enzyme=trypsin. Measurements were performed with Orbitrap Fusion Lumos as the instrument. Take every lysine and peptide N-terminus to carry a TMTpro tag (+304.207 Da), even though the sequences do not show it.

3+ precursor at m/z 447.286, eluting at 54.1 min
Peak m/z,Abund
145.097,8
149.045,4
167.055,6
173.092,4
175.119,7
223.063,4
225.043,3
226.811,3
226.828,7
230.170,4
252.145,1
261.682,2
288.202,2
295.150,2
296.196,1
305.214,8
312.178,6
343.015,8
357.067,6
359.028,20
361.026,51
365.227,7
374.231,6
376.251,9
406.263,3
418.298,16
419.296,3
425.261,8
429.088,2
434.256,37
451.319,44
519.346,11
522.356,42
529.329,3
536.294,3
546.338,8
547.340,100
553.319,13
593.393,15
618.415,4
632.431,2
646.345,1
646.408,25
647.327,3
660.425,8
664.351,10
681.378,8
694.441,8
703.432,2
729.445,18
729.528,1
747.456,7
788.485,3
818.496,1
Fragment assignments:
ion	m/z
y1 +K	451.319
y2 +A	522.356
y2++	261.682
y3 +A	593.393
y4 +T	694.441
b1 +E	434.256
b2 +L	547.340
b3 +V	646.408
b4 +T	747.456
b5 +A	818.496
b2-H2O	529.329
b4-H2O	729.445
a1	406.263
a2	519.346
a3	618.415
TA-CO internal	145.097
TA internal	173.092
intact tag	305.214
Plausible peptides:
1) ELVTAAK (confidence 99%)
Modifications: only the fixed ones
Formula: C48[13C]14H108N10[15N]4O17
Theoretical neutral mass: 1338.8368 Da
Bond coverage: 6 of 6
Order not shown by the fragments: none
Further peaks fit a co-eluting peptide: LELQQLHR/3 at m/z 447.60, with y1 175.119, y2 312.178, y3 425.261, y4 553.319, b3 660.425, y5 681.378, b4 788.485